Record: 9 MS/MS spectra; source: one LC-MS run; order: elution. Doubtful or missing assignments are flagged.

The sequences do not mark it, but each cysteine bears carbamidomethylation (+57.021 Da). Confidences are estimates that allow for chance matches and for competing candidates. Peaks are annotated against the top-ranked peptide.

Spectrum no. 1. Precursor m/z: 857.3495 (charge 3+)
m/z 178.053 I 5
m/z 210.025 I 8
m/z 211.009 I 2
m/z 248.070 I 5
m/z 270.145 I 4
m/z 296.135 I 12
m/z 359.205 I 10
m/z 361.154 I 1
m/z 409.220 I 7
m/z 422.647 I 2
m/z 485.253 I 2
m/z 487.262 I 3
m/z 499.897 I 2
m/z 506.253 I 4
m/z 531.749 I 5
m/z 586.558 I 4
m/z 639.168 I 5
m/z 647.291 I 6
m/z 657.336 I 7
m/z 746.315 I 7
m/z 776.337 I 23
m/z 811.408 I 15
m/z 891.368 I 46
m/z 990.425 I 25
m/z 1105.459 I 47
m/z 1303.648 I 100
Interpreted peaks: 248.070 [b2], 359.205 [y3], 361.154 [b3], 487.262 [y4], 647.291 [y5], 776.337 [y6], 891.368 [y7], 990.425 [y8], 1105.459 [y9]
Assignment: SCLPGFSGDGQACQDVDECQPSR, probability 0.90
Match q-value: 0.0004; Protein: Nidogen-1 (NID1, P14543); Organism: Homo sapiens

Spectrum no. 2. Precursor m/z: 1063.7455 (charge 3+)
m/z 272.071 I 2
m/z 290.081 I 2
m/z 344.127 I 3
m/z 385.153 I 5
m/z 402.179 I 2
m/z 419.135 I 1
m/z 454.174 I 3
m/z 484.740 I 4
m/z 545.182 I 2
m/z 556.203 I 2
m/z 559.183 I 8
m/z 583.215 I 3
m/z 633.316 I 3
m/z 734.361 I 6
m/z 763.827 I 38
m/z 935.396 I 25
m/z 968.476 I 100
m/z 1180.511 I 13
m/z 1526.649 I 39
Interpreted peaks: 272.071 [b2], 290.081 [internal CE], 344.127 [internal DPM], 385.153 [b3], 402.179 [internal QCL], 419.135 [internal CSGN], 484.740 [y8^2+], 545.182 [b4], 556.203 [internal PMDPD], 559.183 [internal PDACD], 633.316 [y5], 734.361 [y6], 763.827 [y13^2+], 935.396 [y16^2+], 968.476 [y8], 1526.649 [y13]
Assignment: CQ[-17.0265]LCECSGNIDPMDPDACDPHTGQCLR, probability 0.25; else CQLCECSGN[-17.0265]IDPMDPDACDPHTGQCLR, probability 0.15

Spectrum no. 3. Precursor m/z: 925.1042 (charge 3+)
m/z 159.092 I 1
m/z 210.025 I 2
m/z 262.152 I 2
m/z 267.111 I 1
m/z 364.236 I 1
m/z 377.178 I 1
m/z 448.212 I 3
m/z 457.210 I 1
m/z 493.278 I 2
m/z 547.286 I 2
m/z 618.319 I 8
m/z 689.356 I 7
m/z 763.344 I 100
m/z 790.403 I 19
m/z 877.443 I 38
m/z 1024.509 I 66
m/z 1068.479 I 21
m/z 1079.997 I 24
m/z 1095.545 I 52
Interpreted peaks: 159.092 [Imm-W], 267.111 [internal HE], 364.236 [b3], 377.178 [y3], 448.212 [y4], 493.278 [b4], 547.286 [y5], 618.319 [y6], 689.356 [y7], 790.403 [y8], 877.443 [y9], 1024.509 [y10], 1095.545 [y11]
Assignment: LIHEPLDQGNCAGSWAFSTAAVASDR, probability 0.90
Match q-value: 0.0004; Protein: Tubulointerstitial nephritis antigen-like (TINAGL1, Q9GZM7); Organism: Homo sapiens

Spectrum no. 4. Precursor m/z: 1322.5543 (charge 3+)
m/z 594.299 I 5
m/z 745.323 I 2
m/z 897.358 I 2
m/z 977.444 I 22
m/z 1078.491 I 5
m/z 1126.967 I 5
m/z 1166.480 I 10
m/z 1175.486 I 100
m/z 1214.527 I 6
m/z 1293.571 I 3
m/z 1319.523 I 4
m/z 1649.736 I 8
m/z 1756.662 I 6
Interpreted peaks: 594.299 [y5], 745.323 [b6], 977.444 [y10], 1078.491 [y11], 1126.967 [y21^2+], 1166.480 [y22-18^2+], 1175.486 [y22^2+], 1293.571 [y13], 1319.523 [b11], 1649.736 [y16]
Assignment: IECQDVLDCADPVTPPGECCPVCSQTPGGGN[+0.9840]TNFGR, probability 0.75; else IECQDVLDCADPVTPPGECCPVCSQTPGGGNTN[+0.9840]FGR, probability 0.10
Protein: Collagen alpha-2(V) chain (COL5A2, P05997); Organism: Homo sapiens

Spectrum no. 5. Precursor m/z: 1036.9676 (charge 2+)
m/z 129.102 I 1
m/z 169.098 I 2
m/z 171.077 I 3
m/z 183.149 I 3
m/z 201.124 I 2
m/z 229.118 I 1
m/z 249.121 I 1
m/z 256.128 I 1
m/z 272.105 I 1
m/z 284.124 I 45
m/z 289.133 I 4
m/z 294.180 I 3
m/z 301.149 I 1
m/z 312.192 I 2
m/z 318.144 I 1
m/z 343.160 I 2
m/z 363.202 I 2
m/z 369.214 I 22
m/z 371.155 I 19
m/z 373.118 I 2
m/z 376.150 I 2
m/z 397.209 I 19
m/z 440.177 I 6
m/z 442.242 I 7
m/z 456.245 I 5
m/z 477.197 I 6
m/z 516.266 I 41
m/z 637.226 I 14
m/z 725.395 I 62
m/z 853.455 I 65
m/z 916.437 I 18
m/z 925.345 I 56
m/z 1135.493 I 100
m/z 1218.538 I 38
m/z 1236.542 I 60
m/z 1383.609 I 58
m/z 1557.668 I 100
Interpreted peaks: 169.098 [internal PA], 201.124 [internal DI-28], 229.118 [internal DI], 256.128 [internal SPA], 272.105 [b2-17], 284.124 [internal PAD], 289.133 [b2], 294.180 [internal PIT-18], 312.192 [internal PIT], 343.160 [internal SSPA], 371.155 [internal SPAD], 373.118 [internal CPD], 376.150 [internal PDY], 397.209 [internal PADI], 477.197 [internal PDYT], 516.266 [y5], 637.226 [internal PDYTC], 925.345 [b7], 1135.493 [b9], 1218.538 [b10-18], 1236.542 [b10], 1383.609 [b11], 1557.668 [b13]
Assignment: KCPDYTCPITFSSPADIT, probability 0.90
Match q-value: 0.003; Protein: Collagen alpha-1(VI) chain (COL6A1, P12109); Organism: Homo sapiens

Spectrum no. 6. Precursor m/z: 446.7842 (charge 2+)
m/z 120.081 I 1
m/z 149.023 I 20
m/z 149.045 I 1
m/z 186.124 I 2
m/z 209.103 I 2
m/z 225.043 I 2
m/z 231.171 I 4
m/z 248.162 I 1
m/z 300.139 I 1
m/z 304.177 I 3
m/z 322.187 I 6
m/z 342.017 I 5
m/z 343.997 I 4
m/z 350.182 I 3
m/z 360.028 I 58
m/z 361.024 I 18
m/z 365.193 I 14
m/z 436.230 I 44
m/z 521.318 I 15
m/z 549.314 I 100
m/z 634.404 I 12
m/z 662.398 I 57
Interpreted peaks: 209.103 [internal HA], 231.171 [y2], 322.187 [internal LHA], 365.193 [b3], 436.230 [b4], 521.318 [a5], 549.314 [b5], 634.404 [a6], 662.398 [b6]
Assignment: NLHALILV, probability 0.95
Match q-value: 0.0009; Protein: Decorin (DCN, P07585); Organism: Homo sapiens

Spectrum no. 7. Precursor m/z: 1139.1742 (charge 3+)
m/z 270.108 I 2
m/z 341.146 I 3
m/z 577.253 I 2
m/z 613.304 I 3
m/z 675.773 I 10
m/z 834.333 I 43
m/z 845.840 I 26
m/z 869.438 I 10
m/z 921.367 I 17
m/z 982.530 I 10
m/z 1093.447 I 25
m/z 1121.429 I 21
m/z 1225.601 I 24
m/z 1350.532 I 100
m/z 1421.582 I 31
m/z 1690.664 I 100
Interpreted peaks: 270.108 [internal PGD], 341.146 [internal APGD], 577.253 [y6], 613.304 [b11^2+], 675.773 [y13^2+], 834.333 [y8], 845.840 [y17^2+], 869.438 [b8], 921.367 [y9], 982.530 [b9], 1093.447 [y11], 1225.601 [b11], 1350.532 [y13], 1421.582 [y14], 1690.664 [y17]
Assignment: THTLSLTDINELVCGAPGDAPCATSPCGGAGCR, probability 0.90
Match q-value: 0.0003; Protein: Laminin subunit beta-2 (LAMB2, P55268); Organism: Homo sapiens

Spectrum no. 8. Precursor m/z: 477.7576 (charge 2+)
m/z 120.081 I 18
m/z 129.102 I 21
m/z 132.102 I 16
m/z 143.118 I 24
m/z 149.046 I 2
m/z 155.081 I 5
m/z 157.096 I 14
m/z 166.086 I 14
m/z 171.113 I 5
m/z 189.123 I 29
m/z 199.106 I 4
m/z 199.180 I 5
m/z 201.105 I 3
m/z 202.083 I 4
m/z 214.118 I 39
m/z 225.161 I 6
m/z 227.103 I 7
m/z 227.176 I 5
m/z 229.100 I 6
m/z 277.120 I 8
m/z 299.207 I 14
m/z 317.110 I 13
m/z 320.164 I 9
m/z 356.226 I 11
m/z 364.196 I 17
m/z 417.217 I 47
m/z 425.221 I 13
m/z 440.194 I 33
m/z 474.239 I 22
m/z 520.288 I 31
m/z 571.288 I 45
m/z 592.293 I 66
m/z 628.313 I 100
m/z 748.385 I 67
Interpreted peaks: 129.102 [a2], 132.102 [y1], 155.081 [internal GP], 157.096 [b2], 171.113 [y2-18], 189.123 [y2], 201.105 [internal PM-28], 214.118 [b3], 229.100 [internal PM], 320.164 [y3], 417.217 [y4], 440.194 [internal PGPMG], 474.239 [y5], 520.288 [b7-18], 571.288 [y6], 628.313 [y7], 748.385 [b9-18]
Assignment: GVGLGPGPMGL, probability 0.99
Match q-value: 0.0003; Protein: Collagen alpha-2(I) chain (COL1A2, P08123); Organism: Homo sapiens

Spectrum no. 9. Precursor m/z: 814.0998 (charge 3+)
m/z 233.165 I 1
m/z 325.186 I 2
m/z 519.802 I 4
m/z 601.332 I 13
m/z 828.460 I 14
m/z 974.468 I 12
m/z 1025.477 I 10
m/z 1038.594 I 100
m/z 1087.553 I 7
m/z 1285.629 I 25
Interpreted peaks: 233.165 [a2], 325.186 [internal PLN], 519.802 [y9^2+], 601.332 [y5], 828.460 [y7], 974.468 [b8], 1038.594 [y9], 1087.553 [b9], 1285.629 [b11-18]
Assignment: FLYLDHNALESVPLNLPESLR, probability 0.90
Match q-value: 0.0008; Protein: Mimecan (OGN, P20774); Organism: Homo sapiens

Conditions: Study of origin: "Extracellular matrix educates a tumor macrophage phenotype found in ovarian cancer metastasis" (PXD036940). The sample was taken from Homo sapiens. Decellularized tissue sections; ECM enriched, solubilized in 8 M urea, reduced, alkylated, Lys-C and trypsin digested; label-free nanoUPLC-MS/MS (Orbitrap), Mascot search. The sample: clinical group: ovarian cancer metastasis; extract: ECM enrichment, urea solubilization, trypsin digest. Protease used: trypsin. What were the spectra measured on? Q Exactive.